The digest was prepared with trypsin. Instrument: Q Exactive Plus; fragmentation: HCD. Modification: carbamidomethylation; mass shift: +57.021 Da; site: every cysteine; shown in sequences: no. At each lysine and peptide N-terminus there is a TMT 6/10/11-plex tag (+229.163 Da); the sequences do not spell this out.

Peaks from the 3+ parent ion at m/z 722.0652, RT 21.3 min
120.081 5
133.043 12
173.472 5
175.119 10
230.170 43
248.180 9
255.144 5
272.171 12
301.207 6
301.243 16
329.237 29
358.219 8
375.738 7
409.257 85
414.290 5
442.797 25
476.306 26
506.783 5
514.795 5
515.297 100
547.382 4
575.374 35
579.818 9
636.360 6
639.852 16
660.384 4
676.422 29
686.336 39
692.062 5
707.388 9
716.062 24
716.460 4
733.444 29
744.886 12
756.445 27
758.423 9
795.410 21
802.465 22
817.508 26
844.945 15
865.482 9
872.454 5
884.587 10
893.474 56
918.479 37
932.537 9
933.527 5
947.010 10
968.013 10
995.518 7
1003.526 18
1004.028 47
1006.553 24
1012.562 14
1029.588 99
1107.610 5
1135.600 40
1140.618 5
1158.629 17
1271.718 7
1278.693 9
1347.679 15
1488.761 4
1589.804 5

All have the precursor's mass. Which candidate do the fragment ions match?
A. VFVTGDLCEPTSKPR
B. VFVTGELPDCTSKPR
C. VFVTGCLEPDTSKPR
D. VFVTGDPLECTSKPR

C; VFVTGCLEPDTSKPR.

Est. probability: 0.99
Matched peaks: 120.08 = immonium F, 133.04 = immonium C(cam), 175.12 = y1, 230.17 = tag ion, 255.14 = y2-NH3, 272.17 = y2, 301.24 = a1, 329.24 = b1, 409.26 = y5++, 476.31 = b2, 506.78 = y7-NH3++, 515.30 = y7++, 547.38 = a3, 575.37 = b3, 579.82 = y8++, 636.36 = y9++, 676.42 = b4, 716.06 = precursor-H2O+++, 716.46 = y4, 733.44 = b5, 744.89 = y11++, 758.42 = int(PDTSK), 795.41 = y12++, 817.51 = y5, 844.95 = y13++, 865.48 = a6, 893.47 = b6, 918.48 = y14++, 932.54 = y6, 947.01 = b13++, 1006.55 = b7, 1012.56 = y7-NH3, 1029.59 = y7, 1107.61 = a8, 1135.60 = b8, 1140.62 = y8-H2O, 1158.63 = y8, 1271.72 = y9, 1347.68 = b10, 1488.76 = y11, 1589.80 = y12